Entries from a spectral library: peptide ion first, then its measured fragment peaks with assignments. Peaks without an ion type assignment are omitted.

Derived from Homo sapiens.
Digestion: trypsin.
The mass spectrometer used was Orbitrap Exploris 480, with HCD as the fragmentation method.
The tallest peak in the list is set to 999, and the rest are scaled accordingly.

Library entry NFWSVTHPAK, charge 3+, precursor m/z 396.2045
    (120.080,999) (imm. F)
    (129.102,232) (y1-H2O)
    (130.087,156) (y1-NH3)
    (147.112,251) (y1)
    (158.106,62) (y3++)
    (159.092,516) (imm. W)
    (201.124,63) (y2-NH3)
    (218.150,86) (y2)
    (234.123,414) (a2)
    (245.091,245) (b2-NH3)
    (262.119,62) (b2)
    (277.158,90) (y5++)
    (315.203,485) (y3)
    (370.208,125) (y7++)
    (425.212,67) (int SVTH)
    (452.258,52) (y4)
    (553.307,229) (y5)
    (652.383,66) (y6)
    (739.411,149) (y7)
Posterior probability: 0.99

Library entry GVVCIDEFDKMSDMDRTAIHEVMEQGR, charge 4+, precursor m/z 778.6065
    (120.081,326) (imm. F)
    (129.102,999) (a2)
    (157.097,243) (b2)
    (175.119,185) (y1)
    (256.164,92) (b3)
    (359.174,103) (b4)
    (493.231,69) (y8++)
    (620.280,184) (y5)
    (713.862,100) (y12++)
    (719.348,189) (y6)
    (799.368,110) (y20+++)
    (842.388,104) (y21+++)
    (848.393,213) (y7)
    (880.721,222) (y22+++)
    (918.410,120) (y23+++)
    (937.932,196) (y16++)
    (952.748,376) (y24+++)
    (985.459,72) (y8)
    (985.776,150) (y25+++)
    (1003.445,287) (y17++)
    (1067.511,261) (y18++)
    (1125.020,151) (y19++)
    (1198.554,150) (y20++)
    (1263.068,65) (y21++)
    (1320.591,69) (y22++)
Posterior probability: 0.99

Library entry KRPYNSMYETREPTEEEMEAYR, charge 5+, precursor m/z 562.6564
    (136.076,561) (imm. Y)
    (175.119,482) (y1)
    (233.096,60) (int EM-CO)
    (241.082,154) (int EE-H2O)
    (259.092,128) (int EE)
    (261.090,67) (int EM)
    (268.178,60) (b2-NH3)
    (285.202,56) (b2)
    (321.156,106) (y2-NH3)
    (335.157,56) (y5++)
    (338.182,256) (y2)
    (365.187,83) (b6-NH3++)
    (373.700,82) (b6++)
    (409.219,687) (y3)
    (430.710,103) (b7-NH3++)
    (439.219,133) (b7++)
    (519.249,80) (b12+++)
    (519.585,90) (b12+++ isotope)
    (520.253,219) (y4-H2O)
    (538.261,999) (y4)
    (551.598,62) (b13+++)
    (585.275,153) (b9++)
    (628.301,68) (b15+++)
    (659.357,88) (b5)
    (669.302,475) (y5)
    (713.853,74) (b11++)
    (714.336,164) (b17+++)
    (746.385,87) (b6)
    (769.865,86) (b12-NH3++)
    (778.368,264) (b12++)
    (780.348,71) (y6-H2O)
    (798.338,144) (y6)
    (860.416,115) (b7-NH3)
    (868.414,272) (b14-H2O++)
    (877.422,357) (b7)
    (933.434,86) (b15-NH3++)
    (941.943,531) (b15++)
    (997.948,57) (b16-NH3++)
    (1006.460,518) (b16++)
    (1062.473,57) (b17-NH3++)
    (1070.994,202) (b17++)
Posterior probability: 0.99